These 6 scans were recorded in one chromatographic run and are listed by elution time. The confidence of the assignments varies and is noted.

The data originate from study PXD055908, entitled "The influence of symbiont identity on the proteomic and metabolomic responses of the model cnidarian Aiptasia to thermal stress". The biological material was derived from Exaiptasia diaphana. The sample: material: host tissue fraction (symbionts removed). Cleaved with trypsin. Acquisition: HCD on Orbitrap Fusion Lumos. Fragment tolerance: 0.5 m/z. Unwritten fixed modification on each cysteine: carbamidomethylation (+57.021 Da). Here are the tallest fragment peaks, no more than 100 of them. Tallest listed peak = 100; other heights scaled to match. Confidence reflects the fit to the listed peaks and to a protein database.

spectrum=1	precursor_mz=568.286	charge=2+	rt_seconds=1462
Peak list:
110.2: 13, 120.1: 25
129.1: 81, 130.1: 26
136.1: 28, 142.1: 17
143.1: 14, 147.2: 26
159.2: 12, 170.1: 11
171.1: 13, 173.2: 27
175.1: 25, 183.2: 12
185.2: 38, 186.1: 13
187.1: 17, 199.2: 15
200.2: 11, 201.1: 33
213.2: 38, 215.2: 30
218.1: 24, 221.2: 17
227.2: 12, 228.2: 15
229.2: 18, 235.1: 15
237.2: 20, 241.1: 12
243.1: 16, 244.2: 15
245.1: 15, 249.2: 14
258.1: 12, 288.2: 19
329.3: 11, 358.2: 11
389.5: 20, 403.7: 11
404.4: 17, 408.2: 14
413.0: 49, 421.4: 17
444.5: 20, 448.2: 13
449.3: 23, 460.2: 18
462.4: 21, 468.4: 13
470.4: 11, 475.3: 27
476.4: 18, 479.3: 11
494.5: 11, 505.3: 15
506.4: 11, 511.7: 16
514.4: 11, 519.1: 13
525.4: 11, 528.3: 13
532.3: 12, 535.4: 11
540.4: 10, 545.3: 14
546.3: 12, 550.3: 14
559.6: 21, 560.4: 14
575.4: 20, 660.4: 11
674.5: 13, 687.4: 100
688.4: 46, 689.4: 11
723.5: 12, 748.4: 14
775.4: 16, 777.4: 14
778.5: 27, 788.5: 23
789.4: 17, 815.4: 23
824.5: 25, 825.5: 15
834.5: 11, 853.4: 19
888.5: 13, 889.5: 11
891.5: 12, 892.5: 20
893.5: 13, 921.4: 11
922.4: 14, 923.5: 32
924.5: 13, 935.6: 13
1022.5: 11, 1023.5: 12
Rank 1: LSM[Oxidation]NVDLEAK
Certainty: 0.99
Close rivals: none close
Calculated mass: 1134.5591 Da
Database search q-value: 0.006
Residues the ladder does not order: L7-E8
Annotation: 129.1 y1-H2O; 147.2 y1; 173.2 a2; 183.2 b2-H2O; 201.1 b2; 218.1 y2; 460.2 y4; 462.4 b4; 559.6 precursor-H2O²⁺; 575.4 y5; 674.5 y6; 788.5 y7; 935.6 y8; 1022.5 y9

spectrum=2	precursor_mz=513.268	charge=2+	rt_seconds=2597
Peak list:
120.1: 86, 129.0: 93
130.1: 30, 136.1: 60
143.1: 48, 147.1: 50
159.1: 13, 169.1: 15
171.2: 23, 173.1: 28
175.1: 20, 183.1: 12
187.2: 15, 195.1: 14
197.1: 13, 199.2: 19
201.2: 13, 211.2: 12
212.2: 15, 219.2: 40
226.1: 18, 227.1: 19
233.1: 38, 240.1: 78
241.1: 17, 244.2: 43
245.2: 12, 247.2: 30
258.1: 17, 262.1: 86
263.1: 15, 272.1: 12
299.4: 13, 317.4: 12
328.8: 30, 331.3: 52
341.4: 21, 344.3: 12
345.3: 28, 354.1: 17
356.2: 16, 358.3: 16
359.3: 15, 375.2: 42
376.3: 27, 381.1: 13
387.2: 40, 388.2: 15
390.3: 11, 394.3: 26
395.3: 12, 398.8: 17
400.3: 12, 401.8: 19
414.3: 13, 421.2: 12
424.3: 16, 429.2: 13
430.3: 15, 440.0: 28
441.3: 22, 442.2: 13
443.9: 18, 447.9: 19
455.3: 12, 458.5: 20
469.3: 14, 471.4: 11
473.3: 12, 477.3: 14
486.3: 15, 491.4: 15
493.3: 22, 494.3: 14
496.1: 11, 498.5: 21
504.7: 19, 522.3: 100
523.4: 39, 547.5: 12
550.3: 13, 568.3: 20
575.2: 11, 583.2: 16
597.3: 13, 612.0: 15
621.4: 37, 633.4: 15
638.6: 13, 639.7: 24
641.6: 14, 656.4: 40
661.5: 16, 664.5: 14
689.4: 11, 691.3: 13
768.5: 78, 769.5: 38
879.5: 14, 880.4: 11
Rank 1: EQFVFIDK
Certainty: 0.95
Close rivals: none close
Calculated mass: 1024.5229 Da
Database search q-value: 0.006
Residues the ladder does not order: E1-Q2
Annotation: 120.1 Imm-F; 129.0 y1-H2O; 147.1 y1; 240.1 b2-H2O; 258.1 b2; 262.1 y2; 375.2 y3; 387.2 b3-H2O; 522.3 y4; 523.4 y4 13C; 621.4 y5; 768.5 y6; 769.5 y6 13C; 879.5 b7

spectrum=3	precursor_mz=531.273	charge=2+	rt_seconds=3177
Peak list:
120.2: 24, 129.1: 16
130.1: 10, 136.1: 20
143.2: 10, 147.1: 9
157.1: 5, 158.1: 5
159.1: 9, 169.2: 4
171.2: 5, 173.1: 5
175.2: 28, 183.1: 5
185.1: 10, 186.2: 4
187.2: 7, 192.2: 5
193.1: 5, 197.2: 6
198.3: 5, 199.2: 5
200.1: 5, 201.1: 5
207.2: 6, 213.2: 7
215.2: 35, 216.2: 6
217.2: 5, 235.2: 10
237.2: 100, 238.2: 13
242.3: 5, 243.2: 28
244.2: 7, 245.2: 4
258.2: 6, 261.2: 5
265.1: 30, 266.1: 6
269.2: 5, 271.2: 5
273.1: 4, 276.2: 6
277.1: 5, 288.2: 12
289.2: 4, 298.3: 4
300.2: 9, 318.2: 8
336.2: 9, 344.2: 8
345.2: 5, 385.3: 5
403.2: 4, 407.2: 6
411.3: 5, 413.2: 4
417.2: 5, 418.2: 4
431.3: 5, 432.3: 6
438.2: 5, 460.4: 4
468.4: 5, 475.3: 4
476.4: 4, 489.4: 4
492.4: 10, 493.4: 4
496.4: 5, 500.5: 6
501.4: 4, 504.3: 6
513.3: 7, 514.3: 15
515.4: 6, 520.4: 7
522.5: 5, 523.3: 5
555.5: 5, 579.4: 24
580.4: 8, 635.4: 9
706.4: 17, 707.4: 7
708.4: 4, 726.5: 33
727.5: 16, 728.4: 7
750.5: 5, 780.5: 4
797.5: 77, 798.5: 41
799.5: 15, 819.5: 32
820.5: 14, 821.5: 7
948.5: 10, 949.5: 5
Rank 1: TYAFSGFLR
Certainty: 0.90
Close rivals: none close
Calculated mass: 1060.5342 Da
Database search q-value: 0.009
Residues the ladder does not order: T1-Y2, G6-F7
Annotation: 120.2 Imm-F; 136.1 Imm-Y; 157.1 y1-H2O; 175.2 y1; 237.2 a2; 265.1 b2; 271.2 y2-NH3; 288.2 y2; 318.2 b3-H2O; 336.2 b3; 475.3 y4-NH3; 492.4 y4; 493.4 y4 13C; 579.4 y5; 580.4 y5 13C; 726.5 y6; 727.5 y6 13C; 797.5 y7; 798.5 y7 13C

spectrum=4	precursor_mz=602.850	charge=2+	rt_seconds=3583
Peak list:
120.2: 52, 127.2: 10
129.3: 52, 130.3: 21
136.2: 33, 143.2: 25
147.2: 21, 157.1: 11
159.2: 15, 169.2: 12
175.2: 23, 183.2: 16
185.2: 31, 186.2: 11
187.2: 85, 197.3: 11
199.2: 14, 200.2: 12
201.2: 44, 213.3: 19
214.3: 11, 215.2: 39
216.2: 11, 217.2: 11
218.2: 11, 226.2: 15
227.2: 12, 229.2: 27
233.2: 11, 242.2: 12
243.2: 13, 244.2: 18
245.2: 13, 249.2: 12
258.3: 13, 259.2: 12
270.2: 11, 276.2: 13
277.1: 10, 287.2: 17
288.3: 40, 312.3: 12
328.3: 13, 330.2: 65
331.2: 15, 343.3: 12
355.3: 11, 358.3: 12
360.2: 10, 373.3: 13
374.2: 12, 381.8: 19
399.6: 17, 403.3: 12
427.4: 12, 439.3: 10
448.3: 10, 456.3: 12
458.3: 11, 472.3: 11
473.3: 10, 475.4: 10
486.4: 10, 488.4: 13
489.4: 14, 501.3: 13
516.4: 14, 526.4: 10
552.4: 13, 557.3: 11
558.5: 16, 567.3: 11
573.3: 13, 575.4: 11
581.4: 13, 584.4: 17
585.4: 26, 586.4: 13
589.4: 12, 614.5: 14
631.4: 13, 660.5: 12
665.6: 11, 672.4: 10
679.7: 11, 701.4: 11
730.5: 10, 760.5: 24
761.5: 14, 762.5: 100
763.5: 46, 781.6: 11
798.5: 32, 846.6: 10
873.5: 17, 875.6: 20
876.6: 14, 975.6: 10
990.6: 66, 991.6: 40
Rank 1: TLDLPIYITR
Certainty: 0.95
Close rivals: none close
Calculated mass: 1203.6863 Da
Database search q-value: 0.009
Residues the ladder does not order: T1-L2, Y7-I8
Annotation: 136.2 Imm-Y; 157.1 y1-H2O; 175.2 y1; 187.2 a2; 197.3 b2-H2O; 215.2 b2; 276.2 y2; 312.3 b3-H2O; 330.2 b3; 552.4 y4; 665.6 y5; 762.5 y6; 763.5 y6 13C; 798.5 b7-H2O; 875.6 y7; 876.6 y7 13C; 990.6 y8; 991.6 y8 13C

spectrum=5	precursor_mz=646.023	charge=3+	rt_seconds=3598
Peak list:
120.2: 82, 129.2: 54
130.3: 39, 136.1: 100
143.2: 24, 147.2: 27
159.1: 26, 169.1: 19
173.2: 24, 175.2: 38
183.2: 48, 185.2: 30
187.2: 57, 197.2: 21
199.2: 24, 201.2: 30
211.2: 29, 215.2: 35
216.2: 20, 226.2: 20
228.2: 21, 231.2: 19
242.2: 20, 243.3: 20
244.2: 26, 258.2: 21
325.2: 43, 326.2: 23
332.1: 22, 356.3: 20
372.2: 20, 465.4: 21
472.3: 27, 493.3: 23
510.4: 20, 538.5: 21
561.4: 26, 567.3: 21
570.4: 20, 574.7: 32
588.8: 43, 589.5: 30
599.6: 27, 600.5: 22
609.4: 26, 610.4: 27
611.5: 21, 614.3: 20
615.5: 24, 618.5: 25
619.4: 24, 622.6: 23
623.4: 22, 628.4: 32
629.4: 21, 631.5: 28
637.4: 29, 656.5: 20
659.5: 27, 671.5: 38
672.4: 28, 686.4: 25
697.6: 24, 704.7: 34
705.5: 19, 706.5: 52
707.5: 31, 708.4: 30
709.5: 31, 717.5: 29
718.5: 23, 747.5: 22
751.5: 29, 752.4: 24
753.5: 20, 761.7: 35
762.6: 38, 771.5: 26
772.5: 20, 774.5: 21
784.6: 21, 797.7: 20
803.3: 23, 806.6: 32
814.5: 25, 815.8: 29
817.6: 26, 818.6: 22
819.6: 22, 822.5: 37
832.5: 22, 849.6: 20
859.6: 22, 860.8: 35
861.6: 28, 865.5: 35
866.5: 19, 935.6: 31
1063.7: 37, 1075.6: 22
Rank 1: none found

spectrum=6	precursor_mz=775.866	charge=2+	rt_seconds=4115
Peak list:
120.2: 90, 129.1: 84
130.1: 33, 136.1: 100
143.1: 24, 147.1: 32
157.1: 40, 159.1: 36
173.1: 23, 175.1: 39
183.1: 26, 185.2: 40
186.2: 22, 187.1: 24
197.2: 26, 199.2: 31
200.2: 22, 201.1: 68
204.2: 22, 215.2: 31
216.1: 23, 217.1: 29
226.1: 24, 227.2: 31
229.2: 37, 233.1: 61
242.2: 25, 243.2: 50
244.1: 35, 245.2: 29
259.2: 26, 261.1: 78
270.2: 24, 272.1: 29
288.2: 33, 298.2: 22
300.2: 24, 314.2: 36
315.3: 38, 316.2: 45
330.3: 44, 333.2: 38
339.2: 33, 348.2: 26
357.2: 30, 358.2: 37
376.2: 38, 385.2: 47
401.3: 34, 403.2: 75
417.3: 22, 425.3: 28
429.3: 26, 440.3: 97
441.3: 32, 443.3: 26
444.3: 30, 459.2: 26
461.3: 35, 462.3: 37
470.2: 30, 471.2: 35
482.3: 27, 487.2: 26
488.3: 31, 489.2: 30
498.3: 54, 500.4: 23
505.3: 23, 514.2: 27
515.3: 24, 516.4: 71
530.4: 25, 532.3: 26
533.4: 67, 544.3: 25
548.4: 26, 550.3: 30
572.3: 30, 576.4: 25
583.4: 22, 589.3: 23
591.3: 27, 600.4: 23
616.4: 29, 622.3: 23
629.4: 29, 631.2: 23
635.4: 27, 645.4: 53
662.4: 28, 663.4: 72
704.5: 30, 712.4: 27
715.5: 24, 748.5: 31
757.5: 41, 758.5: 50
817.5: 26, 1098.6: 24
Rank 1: no confident match